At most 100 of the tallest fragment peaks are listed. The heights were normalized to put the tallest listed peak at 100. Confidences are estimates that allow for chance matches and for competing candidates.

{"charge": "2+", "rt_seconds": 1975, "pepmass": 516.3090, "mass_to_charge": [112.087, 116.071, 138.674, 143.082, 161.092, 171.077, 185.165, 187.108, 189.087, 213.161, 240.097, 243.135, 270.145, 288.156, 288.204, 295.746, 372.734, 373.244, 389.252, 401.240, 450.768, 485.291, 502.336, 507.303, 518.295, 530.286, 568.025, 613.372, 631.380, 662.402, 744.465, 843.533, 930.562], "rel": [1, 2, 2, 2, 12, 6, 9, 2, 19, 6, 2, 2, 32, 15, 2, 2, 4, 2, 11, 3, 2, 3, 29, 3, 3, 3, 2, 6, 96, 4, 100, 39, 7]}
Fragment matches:
288.204,y2
389.252,y3
502.336,y4
631.380,y5
744.465,y6
372.734,y6^2+
843.533,y7
930.562,y8
189.087,b2
288.156,b3
401.240,b4
530.286,b5
450.768,b8^2+
613.372,y5-H2O
171.077,b2-H2O
270.145,b3-H2O
161.092,a2
373.244,a4
507.303,parent-H2O^2+
185.165,internal VI-CO
187.108,internal SV
213.161,internal VI
243.135,internal IE
112.087,Imm-R-NH3
Best candidate: TSVIEITRL
Confidence: confident
Elemental formula: C45H82N12O15; Calculated mass: 1030.6023 Da; Backbone bonds with an ion: 8 of 8; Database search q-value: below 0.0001; Protein: Uncharacterized protein (FEAC_02330, A0A0D8FXJ5); Taxon: Ferrimicrobium acidiphilum; Observed mass: 1030.603 Da; Stretches of unproven order: none

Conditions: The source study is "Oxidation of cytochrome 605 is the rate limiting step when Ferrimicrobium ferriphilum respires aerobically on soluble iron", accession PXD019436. Biological source: Ferrimicrobium acidiphilum DSM 19497. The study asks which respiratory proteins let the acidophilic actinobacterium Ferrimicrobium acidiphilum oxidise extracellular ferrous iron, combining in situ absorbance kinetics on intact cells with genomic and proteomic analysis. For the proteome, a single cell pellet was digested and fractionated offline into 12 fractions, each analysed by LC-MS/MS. Recorded for this sample: strain: DSM 19497; material: cells. Digestion enzyme: trypsin. The peptide ions were fragmented by HCD; the mass spectrometer was Orbitrap Fusion.